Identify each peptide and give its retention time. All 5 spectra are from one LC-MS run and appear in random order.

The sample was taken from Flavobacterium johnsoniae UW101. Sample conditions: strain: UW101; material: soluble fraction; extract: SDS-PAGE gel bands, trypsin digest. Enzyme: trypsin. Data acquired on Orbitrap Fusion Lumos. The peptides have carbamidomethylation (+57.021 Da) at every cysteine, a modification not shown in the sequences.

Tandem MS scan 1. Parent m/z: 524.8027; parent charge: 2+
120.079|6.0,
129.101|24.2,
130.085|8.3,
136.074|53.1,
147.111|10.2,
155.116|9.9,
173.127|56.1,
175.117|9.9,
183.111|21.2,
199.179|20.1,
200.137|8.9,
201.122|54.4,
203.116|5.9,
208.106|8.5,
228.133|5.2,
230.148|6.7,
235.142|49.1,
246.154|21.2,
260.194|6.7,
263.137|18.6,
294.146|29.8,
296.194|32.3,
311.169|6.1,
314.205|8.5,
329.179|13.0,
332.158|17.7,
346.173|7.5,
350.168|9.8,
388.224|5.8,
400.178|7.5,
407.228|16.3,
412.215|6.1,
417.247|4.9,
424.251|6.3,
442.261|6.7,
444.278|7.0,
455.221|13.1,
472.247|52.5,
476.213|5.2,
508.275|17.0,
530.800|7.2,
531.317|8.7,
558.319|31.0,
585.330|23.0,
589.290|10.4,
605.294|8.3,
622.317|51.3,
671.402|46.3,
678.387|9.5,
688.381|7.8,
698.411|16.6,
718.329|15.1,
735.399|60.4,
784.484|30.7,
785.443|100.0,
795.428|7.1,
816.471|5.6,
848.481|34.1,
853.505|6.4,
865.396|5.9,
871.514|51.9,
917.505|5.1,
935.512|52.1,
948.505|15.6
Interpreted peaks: 147.111 y1 +K; 294.146 y2 +M[+15.9949]; 407.228 y3 +L; 508.275 y4 +T; 622.317 y5 +N; 735.399 y6 +I; 848.481 y7 +I; 935.512 y8 +S; 201.122 b2 +IS; 314.205 b3 +I; 129.101 y1-H2O; 130.085 y1-NH3; 230.148 y2-CH4SO; 444.278 y4-CH4SO; 558.319 y5-CH4SO; 605.294 y5-NH3; 671.402 y6-CH4SO; 784.484 y7-CH4SO; 871.514 y8-CH4SO; 917.505 y8-H2O; 183.111 b2-H2O; 296.194 b3-H2O; 173.127 a2; 311.169 internal INT-H2O; 329.179 internal INT; 442.261 internal IINT; 476.213 internal NTLM[+15.9949]
Hits:
#1 ISIINTLM[+15.9949]K | 99%
Eluted at 32.4 min

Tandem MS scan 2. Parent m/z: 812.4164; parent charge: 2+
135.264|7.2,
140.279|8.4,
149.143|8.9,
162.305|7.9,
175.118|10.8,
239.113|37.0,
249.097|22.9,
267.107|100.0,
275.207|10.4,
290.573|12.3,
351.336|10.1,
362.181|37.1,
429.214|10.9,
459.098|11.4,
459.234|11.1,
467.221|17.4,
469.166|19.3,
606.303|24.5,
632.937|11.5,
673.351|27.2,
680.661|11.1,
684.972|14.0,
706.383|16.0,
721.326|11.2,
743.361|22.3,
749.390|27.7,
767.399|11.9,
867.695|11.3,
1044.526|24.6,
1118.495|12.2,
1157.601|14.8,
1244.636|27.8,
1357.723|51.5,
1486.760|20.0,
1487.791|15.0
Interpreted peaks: 275.207 y2 +KK; 606.303 y5 +ESD; 743.361 y6 +H; 1044.526 y9 +STI; 1157.601 y10 +L; 1244.636 y11 +S; 1357.723 y12 +L; 1486.760 y13 +E; 267.107 b2 +HE; 467.221 b4 +LS; 249.097 b2-H2O; 362.181 b3-H2O; 239.113 a2; 469.166 internal HESD
Hits:
#1 HELSLSTIHESDKK | 99%
Eluted at 21.8 min

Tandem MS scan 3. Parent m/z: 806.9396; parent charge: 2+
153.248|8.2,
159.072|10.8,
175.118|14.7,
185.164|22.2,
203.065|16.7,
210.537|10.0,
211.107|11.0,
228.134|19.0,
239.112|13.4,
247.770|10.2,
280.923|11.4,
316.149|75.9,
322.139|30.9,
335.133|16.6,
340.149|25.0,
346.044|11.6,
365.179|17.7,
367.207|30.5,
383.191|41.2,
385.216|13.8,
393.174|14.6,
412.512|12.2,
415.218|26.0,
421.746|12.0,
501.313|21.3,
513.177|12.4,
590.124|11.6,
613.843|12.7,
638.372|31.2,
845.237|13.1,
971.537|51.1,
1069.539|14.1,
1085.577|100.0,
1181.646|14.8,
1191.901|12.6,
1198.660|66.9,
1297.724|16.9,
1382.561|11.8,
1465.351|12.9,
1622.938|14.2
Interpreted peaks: 175.118 y1 +R; 501.313 y4 +NVL; 638.372 y5 +H; 971.537 y8 +GYI; 1085.577 y9 +N; 1198.660 y10 +L; 1297.724 y11 +V; 203.065 b2 +SD; 316.149 b3 +I; 415.218 b4 +V; 1181.646 y10-NH3; 228.134 internal LN; 335.133 internal NGY
Hits:
#1 SDIVLNGYIHNVLR | 99%
Eluted at 35.7 min

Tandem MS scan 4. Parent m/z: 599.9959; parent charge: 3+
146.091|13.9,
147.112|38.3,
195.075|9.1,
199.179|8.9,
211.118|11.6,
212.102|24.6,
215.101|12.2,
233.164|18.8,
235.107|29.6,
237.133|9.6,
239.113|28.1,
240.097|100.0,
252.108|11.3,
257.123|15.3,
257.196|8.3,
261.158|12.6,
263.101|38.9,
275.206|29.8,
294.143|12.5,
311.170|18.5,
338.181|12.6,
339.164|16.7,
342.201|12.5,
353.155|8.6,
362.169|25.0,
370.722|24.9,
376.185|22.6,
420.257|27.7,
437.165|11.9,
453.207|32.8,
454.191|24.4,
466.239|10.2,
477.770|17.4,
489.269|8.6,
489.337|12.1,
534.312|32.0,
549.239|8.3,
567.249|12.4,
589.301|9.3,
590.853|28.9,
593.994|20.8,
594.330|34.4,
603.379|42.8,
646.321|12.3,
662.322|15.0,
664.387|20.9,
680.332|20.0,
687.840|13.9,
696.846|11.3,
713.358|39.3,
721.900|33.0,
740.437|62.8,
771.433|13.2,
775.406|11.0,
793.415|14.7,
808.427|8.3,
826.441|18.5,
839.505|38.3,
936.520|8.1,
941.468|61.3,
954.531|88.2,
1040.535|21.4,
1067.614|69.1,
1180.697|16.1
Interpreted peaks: 147.112 y1 +K; 275.206 y2 +K; 489.337 y4 +TI; 603.379 y5 +N; 740.437 y6 +H; 370.722 y6 2+; 839.505 y7 +V; 420.257 y7 2+; 954.531 y8 +D; 477.770 y8 2+; 1067.614 y9 +L; 534.312 y9 2+; 1180.697 y10 +L; 590.853 y10 2+; 664.387 y11 2+ +F; 721.900 y12 2+ +D; 771.433 y13 2+ +V; 257.123 b2 +QQ; 826.441 b14 2+; 257.196 y2-H2O; 936.520 y8-H2O; 239.113 b2-H2O; 240.097 b2-NH3; 338.181 b3-H2O; 339.164 b3-NH3; 453.207 b4-H2O; 454.191 b4-NH3; 713.358 b6-H2O; 941.468 b8-H2O; 1040.535 b9-H2O; 589.301 b10-H2O 2+; 646.321 b11-H2O 2+; 696.846 b12-H2O 2+; 593.994 p-H2O 3+; 215.101 internal VD; 233.164 internal FL-CO; 235.107 internal DF-CO; 237.133 internal VH; 252.108 internal HN; 261.158 internal FL; 263.101 internal DF; 342.201 internal LLD; 353.155 internal HNT; 362.169 internal VDF; 376.185 internal DFL; 466.239 internal HNTI; 489.269 internal DFLL; 594.330 p-H2O 3+ M+1
Hits:
#1 QQVDFLLDVHNTIKK | 99%
Eluted at 31.2 min

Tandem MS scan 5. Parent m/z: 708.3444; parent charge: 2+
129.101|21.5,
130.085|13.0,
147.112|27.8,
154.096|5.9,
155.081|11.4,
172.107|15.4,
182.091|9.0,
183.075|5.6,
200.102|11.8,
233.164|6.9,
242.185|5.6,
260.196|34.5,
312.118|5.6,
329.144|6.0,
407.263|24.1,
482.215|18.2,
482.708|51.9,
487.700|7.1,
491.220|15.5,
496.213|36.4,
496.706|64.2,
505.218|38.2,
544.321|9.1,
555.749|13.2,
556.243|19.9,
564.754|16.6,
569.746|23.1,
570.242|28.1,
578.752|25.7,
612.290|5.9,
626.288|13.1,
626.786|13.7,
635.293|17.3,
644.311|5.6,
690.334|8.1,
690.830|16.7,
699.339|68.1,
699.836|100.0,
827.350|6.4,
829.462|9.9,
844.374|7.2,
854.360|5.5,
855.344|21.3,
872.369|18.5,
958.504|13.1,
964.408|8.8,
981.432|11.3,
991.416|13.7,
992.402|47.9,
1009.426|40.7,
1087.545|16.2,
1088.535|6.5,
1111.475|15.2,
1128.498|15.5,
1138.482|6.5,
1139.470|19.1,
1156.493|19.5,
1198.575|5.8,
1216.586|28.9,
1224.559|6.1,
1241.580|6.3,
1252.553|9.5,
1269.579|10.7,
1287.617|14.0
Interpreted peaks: 147.112 y1 +K; 260.196 y2 +L; 407.263 y3 +F; 544.321 y4 +H; 829.462 y6 +RE; 958.504 y7 +E; 1087.545 y8 +E; 1216.586 y9 +E; 1287.617 y10 +A; 644.311 y10 2+; 200.102 b2 +QA; 329.144 b3 +E; 872.369 b7; 1009.426 b8 +H; 505.218 b8 2+; 1156.493 b9 +F; 578.752 b9 2+; 1269.579 b10 +L; 635.293 b10 2+; 129.101 y1-H2O; 130.085 y1-NH3; 242.185 y2-H2O; 1198.575 y9-H2O; 182.091 b2-H2O; 183.075 b2-NH3; 312.118 b3-NH3; 854.360 b7-H2O; 855.344 b7-NH3; 991.416 b8-H2O; 992.402 b8-NH3; 496.213 b8-H2O 2+; 496.706 b8-NH3 2+; 1138.482 b9-H2O; 1139.470 b9-NH3; 569.746 b9-H2O 2+; 570.242 b9-NH3 2+; 1252.553 b10-NH3; 626.288 b10-H2O 2+; 626.786 b10-NH3 2+; 172.107 a2; 844.374 a7; 981.432 a8; 1128.498 a9; 1241.580 a10; 699.339 p-H2O 2+; 699.836 p-NH3 2+
Hits:
#1 QAEEEREHFLK | 99%
Eluted at 20.9 min